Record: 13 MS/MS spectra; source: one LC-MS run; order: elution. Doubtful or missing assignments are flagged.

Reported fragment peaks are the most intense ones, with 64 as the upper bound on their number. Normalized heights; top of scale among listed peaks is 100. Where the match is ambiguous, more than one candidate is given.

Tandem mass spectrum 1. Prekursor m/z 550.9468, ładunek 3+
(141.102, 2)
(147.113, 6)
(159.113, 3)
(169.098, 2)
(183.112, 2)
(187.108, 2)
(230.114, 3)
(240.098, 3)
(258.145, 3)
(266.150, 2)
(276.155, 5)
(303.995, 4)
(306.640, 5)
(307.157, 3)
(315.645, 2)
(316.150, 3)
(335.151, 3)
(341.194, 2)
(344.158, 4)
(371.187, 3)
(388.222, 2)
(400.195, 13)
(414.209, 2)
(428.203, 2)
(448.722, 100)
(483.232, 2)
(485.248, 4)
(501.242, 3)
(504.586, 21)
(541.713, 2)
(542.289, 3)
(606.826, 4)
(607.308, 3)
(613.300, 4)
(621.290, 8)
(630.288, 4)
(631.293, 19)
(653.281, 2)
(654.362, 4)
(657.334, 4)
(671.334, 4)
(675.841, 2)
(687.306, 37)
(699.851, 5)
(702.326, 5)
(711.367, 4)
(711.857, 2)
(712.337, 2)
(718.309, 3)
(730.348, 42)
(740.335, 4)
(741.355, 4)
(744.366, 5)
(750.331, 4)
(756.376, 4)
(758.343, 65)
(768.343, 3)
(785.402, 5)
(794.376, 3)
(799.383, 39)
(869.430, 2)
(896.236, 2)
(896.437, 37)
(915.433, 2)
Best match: TQAHENIIHSSGATGK
Certainty: tentative
Observed mass: 1649.819 Da
Peak labels:
y1 147.11
y2-17 187.11
b2 230.11
y7 607.31
y13^2 675.84
y14^2 711.37
y8 744.37
b7 794.38

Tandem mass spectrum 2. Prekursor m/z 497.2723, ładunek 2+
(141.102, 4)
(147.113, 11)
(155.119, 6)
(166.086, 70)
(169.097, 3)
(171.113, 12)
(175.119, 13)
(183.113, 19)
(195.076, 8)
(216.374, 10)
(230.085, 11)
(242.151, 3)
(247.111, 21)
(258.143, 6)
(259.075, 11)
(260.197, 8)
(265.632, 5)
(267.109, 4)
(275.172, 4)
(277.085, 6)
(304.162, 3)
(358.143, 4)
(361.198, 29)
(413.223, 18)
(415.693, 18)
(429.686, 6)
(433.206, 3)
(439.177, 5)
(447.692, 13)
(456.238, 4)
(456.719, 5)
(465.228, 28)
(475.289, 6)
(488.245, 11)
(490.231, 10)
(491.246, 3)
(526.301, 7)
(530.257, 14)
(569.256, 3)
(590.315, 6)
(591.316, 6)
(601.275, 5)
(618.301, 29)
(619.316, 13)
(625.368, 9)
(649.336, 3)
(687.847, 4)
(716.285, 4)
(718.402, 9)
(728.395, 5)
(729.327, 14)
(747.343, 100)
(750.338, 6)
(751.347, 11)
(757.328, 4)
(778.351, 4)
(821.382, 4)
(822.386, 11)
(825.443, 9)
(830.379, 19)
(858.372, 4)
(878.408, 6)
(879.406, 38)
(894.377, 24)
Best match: PAPGPEGQLK
Certainty: tentative
Observed mass: 992.530 Da
Peak labels:
a2 141.10
y1 147.11
b2 169.10
y2 260.20
y8^2 413.22
y7 728.40
y8 825.44

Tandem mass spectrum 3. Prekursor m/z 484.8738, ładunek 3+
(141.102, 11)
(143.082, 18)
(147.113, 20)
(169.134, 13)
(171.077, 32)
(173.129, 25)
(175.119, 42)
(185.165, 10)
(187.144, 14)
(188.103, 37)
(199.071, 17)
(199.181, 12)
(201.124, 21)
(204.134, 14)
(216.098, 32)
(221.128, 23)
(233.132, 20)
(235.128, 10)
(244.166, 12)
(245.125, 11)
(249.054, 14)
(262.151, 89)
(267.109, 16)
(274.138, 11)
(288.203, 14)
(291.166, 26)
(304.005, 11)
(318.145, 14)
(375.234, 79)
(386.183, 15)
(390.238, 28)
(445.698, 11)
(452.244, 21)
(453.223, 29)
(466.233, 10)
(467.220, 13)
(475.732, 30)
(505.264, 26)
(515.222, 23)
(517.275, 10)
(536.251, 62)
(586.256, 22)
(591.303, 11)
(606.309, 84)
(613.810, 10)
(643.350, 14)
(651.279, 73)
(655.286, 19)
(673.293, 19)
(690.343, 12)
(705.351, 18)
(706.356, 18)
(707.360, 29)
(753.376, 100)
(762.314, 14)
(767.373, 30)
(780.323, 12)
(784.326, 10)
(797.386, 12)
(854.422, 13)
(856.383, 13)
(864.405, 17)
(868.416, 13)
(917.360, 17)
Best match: not identified
Observed mass: 1451.600 Da

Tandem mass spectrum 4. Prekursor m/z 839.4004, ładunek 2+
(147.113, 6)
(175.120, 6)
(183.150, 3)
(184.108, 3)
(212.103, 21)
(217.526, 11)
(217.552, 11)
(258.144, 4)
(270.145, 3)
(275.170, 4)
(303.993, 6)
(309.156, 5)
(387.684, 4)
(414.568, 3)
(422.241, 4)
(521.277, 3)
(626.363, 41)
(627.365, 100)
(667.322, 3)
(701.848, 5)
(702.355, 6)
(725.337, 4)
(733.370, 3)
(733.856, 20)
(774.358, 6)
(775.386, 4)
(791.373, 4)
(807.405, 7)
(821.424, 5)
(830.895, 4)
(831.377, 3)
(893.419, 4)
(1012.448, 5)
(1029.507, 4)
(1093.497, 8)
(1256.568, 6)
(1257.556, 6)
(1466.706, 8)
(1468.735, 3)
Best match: PNPLYNQNTDM(ox)VQK
Certainty: firm
Calculated mass: 1676.7828 Da
Precursor mass error: +2.0 ppm
Source protein: Clathrin interactor 1 (CLINT1, A7Z035)
Observed mass: 1676.786 Da
Peak labels:
y1 147.11
a2 184.11
b2 212.10
y2-17 258.14
y2 275.17
b3 309.16
b4 422.24
y4 521.28
y12-64^2 701.85
y12-64^2+i 702.36
y12-17^2 725.34
y12^2 733.86
precursor-64^2 807.41
precursor-17^2 830.90
y9 1093.50
y10 1256.57
y12 1466.71

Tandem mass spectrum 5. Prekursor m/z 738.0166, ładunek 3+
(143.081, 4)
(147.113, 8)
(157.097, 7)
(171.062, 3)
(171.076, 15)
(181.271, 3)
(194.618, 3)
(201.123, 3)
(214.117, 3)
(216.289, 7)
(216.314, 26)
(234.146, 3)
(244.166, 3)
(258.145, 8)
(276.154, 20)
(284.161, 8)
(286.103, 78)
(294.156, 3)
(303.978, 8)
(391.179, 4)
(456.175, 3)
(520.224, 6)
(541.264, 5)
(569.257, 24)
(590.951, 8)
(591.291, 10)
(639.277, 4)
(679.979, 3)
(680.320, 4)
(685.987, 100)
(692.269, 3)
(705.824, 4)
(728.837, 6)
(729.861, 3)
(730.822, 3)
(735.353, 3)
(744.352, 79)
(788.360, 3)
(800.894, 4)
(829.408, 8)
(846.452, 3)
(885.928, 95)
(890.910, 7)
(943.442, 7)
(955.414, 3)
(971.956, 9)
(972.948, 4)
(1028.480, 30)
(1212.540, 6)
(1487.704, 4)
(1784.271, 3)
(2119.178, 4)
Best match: GVP(ox)GDP(ox)GLPGRP(ox)GTTIGDEDEK
Certainty: speculative
Runners-up: GVP(ox)GDP(ox)GLP(ox)GRPGTTIGDEDEK (speculative)
Too few site-determining ions to place the modification firmly.
Observed mass: 2211.028 Da
Peak labels, taking the likeliest candidate:
int(P(ox)G-28) 143.08
y1 147.11
b2 157.10
int(P(ox)G) 171.08
y2-18 258.15
y2 276.15
int(P(ox)GL) 284.16
int(P(ox)GD) 286.10
y3 391.18
int(P(ox)GDP(ox)G) 456.18
y4 520.22
int(P(ox)GDP(ox)GL) 569.26
y20^3 685.99
y6 692.27
y14-18^2 735.35
y14^2 744.35
y15^2 800.89
y16^2 829.41
y17^2 885.93
y18^2 943.44
y19^2 971.96
y20^2 1028.48
y14 1487.70

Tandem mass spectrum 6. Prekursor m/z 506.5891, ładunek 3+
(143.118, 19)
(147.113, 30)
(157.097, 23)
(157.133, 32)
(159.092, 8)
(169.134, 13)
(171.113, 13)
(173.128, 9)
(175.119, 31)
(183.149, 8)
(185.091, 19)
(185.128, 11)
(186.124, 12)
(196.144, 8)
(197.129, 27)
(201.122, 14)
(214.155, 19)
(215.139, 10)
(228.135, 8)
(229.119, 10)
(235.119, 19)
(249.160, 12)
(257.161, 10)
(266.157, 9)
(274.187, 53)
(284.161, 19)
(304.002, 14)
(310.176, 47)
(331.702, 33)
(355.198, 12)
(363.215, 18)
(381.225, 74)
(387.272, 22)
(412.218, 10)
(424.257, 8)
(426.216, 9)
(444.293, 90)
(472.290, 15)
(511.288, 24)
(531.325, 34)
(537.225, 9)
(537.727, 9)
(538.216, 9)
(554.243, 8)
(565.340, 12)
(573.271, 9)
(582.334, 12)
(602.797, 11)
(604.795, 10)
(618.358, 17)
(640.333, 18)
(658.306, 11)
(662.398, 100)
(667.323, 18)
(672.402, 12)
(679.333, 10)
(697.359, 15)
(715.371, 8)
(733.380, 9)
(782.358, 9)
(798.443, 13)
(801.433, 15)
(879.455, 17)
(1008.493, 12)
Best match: ALEHK(cm)VDLEDYK
Certainty: fair
Observed mass: 1516.745 Da
Peak labels:
y1 147.11
a2 157.13
b2 185.13
y2 310.18
b7^2 426.22
y4-17 537.23
y4 554.24
y9^2 602.80
b10^2 604.80
y10-18^2 658.31
y5 667.32
y6 782.36

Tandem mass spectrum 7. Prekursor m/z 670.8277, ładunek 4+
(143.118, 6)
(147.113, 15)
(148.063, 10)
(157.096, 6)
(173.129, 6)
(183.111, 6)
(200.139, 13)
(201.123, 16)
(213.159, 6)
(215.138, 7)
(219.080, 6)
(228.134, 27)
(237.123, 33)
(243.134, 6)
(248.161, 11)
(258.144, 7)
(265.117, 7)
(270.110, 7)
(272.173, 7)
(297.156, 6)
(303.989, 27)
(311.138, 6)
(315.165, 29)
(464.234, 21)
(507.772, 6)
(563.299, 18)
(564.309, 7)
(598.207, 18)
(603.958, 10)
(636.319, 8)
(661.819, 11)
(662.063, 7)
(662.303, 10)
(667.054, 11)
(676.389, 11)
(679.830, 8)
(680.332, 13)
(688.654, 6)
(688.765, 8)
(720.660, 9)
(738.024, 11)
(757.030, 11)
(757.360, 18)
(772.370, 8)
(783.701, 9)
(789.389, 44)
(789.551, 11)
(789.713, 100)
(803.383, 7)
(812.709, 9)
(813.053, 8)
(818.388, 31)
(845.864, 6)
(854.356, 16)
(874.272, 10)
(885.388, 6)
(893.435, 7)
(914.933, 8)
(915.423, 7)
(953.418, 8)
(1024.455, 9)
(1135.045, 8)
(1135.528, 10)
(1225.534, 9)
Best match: GGLSPGPSAKPEHLQESN(deam)GC(cam)LVSETK
Certainty: fair
Runners-up: GGLSPGPSAKPEHLQ(deam)ESNGC(cam)LVSETK (speculative)
Too few site-determining ions to place the modification firmly.
Source protein: Starch-binding domain-containing protein 1 (STBD1, E1BAJ4)
Observed mass: 2679.282 Da
Peak labels, taking the likeliest candidate:
y1 147.11
a3 200.14
b3 228.13
y2 248.16
int(GLS) 258.14
b4-18 297.16
b4 315.17
y4 464.23
y5 563.30
y6 676.39
y20^3 738.02
y21^3 757.03
y21^3+i 757.36
y22^3 789.39
y23^3 818.39
y8 893.44
y16^2 914.93
y21^2 1135.05

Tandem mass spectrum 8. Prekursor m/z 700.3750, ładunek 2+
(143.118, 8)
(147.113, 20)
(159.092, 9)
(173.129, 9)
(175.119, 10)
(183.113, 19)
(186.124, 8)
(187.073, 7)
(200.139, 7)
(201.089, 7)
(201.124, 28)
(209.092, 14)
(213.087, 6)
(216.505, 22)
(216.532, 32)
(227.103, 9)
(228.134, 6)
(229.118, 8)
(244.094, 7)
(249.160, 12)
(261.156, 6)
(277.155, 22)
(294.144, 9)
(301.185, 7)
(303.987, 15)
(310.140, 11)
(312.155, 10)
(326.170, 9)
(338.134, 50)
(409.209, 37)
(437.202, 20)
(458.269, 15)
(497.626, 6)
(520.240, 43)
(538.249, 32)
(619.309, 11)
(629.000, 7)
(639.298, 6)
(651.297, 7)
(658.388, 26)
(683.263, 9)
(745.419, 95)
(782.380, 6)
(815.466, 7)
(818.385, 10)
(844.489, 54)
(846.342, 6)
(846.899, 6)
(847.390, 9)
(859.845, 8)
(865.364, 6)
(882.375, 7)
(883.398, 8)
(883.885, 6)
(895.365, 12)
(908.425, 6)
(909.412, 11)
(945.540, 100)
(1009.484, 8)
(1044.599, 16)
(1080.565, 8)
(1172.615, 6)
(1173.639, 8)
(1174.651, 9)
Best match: EPEVTVSSIRPVS
Certainty: firm
Calculated mass: 1398.7355 Da
Precursor mass error: -0.0 ppm
Source protein: ADP-ribosylation factor GTPase-activating protein 2 (ARFGAP2, A1L520)
Observed mass: 1398.735 Da
Peak labels:
int(VT-28) 173.13
int(VT-18) 183.11
int(VT) 201.12
b2-18 209.09
b2 227.10
int(EV) 229.12
int(PEV) 326.17
b3-18 338.13
b4-18 437.20
y4 458.27
b5-18 538.25
y6 658.39
y7 745.42
y8 844.49
y9 945.54
y10 1044.60
b10-18 1080.57
y11 1173.64
y11+i 1174.65

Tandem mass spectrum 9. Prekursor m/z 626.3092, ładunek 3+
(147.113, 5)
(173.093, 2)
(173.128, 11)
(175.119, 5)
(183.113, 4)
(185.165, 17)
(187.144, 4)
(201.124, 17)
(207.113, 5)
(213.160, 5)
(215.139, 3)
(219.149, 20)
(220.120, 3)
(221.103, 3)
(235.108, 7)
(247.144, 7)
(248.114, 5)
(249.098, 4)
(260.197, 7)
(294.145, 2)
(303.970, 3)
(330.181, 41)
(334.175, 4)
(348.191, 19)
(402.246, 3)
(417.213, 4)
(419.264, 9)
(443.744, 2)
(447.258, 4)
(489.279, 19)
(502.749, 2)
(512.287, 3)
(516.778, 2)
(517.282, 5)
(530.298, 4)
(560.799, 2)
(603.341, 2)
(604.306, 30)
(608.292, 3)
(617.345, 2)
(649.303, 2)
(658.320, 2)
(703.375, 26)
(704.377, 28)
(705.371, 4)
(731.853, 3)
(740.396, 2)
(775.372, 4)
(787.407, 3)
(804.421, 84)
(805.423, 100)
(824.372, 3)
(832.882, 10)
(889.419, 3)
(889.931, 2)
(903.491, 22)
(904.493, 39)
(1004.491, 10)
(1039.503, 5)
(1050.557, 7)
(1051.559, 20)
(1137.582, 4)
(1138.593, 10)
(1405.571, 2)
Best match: VLDSFSNGMK(cm)HLDDLK
Certainty: speculative
Observed mass: 1875.906 Da
Peak labels:
y1 147.11
a2 185.17
b2 213.16
y2 260.20
y5 603.34
y11^2 658.32
y12^2 731.85
y6 740.40
y13^2 775.37
y14-17^2 824.37
y14^2 832.88
y15^2 889.42

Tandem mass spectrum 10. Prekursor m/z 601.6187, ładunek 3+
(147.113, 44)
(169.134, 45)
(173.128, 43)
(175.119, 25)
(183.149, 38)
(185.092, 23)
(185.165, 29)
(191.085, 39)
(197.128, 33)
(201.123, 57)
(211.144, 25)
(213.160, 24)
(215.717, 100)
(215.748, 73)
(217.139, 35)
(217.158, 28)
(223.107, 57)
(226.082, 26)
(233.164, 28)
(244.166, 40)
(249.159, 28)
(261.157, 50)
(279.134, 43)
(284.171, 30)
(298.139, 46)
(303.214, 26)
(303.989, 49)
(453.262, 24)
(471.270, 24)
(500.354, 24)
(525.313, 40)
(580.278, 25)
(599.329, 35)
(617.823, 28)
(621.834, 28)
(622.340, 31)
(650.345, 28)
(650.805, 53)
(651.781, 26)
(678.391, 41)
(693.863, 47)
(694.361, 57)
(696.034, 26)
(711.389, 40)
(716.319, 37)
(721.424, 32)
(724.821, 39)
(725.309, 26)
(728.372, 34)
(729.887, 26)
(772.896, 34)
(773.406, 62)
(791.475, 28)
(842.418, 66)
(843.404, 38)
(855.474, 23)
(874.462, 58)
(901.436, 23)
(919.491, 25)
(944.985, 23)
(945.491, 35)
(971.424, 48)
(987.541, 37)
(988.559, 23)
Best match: M(ox)ASDFAENELDLFRK isolated at M+1
Certainty: tentative
Observed mass: 1801.834 Da (M+1 peak)
Peak labels:
y1 147.11
a2 191.09
y2 303.21
y10^2 617.82
y5 678.39
y6 791.48

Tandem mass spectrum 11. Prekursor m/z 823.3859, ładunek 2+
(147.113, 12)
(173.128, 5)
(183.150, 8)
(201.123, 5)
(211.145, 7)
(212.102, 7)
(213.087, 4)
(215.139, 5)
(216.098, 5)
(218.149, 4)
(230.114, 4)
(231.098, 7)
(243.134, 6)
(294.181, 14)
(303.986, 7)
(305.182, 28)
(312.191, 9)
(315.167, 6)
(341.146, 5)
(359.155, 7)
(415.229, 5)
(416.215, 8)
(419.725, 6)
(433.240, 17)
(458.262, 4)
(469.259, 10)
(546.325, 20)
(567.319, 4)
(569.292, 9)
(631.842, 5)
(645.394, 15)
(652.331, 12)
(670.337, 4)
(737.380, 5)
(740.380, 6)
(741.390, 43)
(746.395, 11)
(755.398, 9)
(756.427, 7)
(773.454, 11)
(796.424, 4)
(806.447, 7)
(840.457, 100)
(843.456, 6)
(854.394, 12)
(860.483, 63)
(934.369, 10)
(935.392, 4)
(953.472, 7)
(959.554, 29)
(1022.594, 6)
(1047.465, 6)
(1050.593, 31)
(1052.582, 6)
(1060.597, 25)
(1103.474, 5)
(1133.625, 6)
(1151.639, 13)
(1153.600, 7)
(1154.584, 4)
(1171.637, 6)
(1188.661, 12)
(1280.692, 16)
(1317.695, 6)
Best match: LEENLIFFC(cam)Q(deam)M(ox)GK
Certainty: speculative
Observed mass: 1644.757 Da
Peak labels:
y1 147.11
a2 215.14
b2 243.13
y4-64 416.22
y7 934.37
y8 1047.47

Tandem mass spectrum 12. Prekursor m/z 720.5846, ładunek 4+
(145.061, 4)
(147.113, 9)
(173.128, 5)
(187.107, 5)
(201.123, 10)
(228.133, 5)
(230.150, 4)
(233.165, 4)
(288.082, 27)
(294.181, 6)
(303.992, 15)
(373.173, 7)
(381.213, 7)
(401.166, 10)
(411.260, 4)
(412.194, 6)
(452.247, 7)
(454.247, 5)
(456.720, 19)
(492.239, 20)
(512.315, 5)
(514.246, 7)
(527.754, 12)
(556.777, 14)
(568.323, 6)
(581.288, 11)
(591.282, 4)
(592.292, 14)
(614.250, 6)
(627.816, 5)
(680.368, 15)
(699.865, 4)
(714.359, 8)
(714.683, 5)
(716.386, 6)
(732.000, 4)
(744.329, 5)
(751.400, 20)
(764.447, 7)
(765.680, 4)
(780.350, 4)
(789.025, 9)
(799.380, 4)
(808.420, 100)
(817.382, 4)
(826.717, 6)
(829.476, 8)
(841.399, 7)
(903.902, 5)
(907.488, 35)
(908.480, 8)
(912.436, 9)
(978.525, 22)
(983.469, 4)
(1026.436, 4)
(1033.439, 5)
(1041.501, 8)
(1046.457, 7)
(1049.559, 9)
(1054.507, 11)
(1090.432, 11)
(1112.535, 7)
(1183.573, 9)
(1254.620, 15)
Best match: DGDLIATKEEFTAFLHPEEYDYM(ox)K isolated at M+1
Certainty: fair
Runners-up: DGDLIATKEEFTAFLHP(ox)EEYDYMK isolated at M+1 (speculative)
Too few site-determining ions to place the modification firmly.
Source protein: Calumenin (CALU, Q3T0K1)
Observed mass: 2878.309 Da (M+1 peak)
Peak labels, taking the likeliest candidate:
a2 145.06
y1 147.11
y2-64 230.15
b3 288.08
a4 373.17
b4 401.17
b5 514.25
b10-18^2 527.75
y9^2 614.25
y11^2 744.33
y19^3 789.03
y20^3 826.72
y14^2 903.90
y8-64 1026.44
b10-18 1054.51
y8 1090.43

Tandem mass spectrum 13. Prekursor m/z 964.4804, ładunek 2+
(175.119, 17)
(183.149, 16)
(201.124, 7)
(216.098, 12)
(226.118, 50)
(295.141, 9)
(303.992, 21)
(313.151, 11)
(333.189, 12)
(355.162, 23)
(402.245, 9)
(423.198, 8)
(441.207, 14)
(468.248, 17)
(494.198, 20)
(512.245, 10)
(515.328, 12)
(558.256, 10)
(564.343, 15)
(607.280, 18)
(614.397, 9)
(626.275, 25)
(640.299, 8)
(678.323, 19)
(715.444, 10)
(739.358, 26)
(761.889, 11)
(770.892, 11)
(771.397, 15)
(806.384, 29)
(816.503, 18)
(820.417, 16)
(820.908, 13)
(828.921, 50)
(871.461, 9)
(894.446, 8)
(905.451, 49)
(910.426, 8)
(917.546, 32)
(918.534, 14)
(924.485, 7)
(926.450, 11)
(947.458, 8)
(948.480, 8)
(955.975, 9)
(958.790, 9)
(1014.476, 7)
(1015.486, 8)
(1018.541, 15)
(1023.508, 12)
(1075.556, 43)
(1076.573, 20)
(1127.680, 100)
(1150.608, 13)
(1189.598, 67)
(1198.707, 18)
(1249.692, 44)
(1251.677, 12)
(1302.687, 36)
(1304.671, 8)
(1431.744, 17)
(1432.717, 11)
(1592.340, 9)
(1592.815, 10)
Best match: unknown
Observed mass: 1926.946 Da

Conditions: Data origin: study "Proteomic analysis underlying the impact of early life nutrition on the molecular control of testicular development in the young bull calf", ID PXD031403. Sample origin: Bos taurus. Protease for the digest: trypsin. Peptides were fragmented with HCD and the spectra were recorded on Q Exactive.